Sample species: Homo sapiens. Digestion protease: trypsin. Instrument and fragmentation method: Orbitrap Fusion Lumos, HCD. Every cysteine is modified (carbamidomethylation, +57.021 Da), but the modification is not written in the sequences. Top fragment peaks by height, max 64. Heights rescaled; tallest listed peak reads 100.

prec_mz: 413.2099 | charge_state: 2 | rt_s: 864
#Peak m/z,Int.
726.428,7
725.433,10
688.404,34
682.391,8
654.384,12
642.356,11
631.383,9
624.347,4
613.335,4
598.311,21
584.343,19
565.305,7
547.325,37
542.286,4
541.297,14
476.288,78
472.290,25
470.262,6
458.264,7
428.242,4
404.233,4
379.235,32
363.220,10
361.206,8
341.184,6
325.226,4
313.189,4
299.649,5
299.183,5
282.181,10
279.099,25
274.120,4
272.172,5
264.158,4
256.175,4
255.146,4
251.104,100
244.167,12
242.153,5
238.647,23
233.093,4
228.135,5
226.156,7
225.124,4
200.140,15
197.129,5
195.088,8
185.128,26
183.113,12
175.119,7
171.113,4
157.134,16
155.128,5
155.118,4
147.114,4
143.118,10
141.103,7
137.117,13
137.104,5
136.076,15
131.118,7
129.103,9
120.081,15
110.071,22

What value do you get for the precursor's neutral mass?
Computed: 824.405 Da. Method: (m/z − 1.00728) × 2.

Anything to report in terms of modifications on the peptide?
Yes, the peptide is modified: a heavy SILAC label on R7.

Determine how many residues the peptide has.
The peptide has 7 residues.

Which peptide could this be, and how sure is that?
DYAPPPR(+10)
Reliability: almost certain
Next best: none in contention

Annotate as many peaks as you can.
251.104 (a2), 476.288 (y4), 547.325 (y5), 379.235 (y3), 185.128 (y1), 279.099 (b2), 238.647 (y4++), 136.076 (imm Y), 282.181 (y2)